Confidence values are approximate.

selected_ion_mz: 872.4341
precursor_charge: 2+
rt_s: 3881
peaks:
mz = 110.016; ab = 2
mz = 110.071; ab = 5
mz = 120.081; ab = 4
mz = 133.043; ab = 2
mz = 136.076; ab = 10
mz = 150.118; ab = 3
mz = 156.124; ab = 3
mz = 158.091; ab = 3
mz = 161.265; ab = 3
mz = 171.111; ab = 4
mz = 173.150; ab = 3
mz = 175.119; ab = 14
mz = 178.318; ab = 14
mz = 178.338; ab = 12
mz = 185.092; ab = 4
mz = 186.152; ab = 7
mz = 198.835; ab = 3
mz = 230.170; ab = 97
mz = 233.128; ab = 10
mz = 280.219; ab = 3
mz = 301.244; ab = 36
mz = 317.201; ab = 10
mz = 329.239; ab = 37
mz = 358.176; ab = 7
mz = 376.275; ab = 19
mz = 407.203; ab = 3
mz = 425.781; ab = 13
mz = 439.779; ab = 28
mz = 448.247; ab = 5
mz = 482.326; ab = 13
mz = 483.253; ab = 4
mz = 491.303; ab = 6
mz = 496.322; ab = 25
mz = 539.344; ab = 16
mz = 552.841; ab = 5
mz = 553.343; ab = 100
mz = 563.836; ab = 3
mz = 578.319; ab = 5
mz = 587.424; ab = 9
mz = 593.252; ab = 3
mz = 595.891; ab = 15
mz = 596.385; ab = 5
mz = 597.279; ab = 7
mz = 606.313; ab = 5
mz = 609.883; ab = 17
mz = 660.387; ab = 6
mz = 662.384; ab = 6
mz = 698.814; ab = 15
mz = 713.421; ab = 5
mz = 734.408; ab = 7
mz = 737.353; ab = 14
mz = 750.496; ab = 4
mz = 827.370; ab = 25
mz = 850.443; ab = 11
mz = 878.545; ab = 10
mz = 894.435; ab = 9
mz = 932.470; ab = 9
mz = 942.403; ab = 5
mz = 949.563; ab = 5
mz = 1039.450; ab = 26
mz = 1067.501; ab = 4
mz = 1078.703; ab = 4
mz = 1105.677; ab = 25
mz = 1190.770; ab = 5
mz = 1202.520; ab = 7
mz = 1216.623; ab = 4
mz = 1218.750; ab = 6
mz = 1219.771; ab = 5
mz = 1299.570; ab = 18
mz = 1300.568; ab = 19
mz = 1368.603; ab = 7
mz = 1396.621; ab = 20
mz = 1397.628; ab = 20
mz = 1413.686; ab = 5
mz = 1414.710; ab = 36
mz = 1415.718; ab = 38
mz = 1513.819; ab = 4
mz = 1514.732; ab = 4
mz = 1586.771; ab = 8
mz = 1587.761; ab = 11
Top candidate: [+229.1629]-SMGTMIC[+57.0215]GWDK[+229.1629]
Probability correct: 0.90
Mass error: -1.3 ppm
Explained intensity: 20%
Backbone bonds with an ion: 9 of 10
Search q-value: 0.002
Protein match: Proteasome subunit beta type-5 (PSMB5, P28074)
Position in protein: 155-165
Observed mass: 1742.854 Da
Cleavage: one end was not made by the enzyme
Order not shown by the fragments: G3-T4
Annotated peaks: 230.170 -> tag ion | 376.275 -> y1 | 737.353 -> b5 | 850.443 -> b6 | 317.201 -> b1 | 894.435 -> y5 | 1368.603 -> b10 | 734.408 -> y4 | 491.303 -> y2 | 448.247 -> b2 | 578.319 -> a4 | 606.313 -> b4 | 1067.501 -> b8 | 133.043 -> Imm-C(cam)

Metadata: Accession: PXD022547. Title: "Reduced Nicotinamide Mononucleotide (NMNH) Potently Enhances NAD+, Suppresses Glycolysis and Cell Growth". The specimen is from Homo sapiens. Conditions of this sample: material: cultured cells. Protein digestion was performed with trypsin. Data were collected with HCD fragmentation on Orbitrap Fusion Lumos.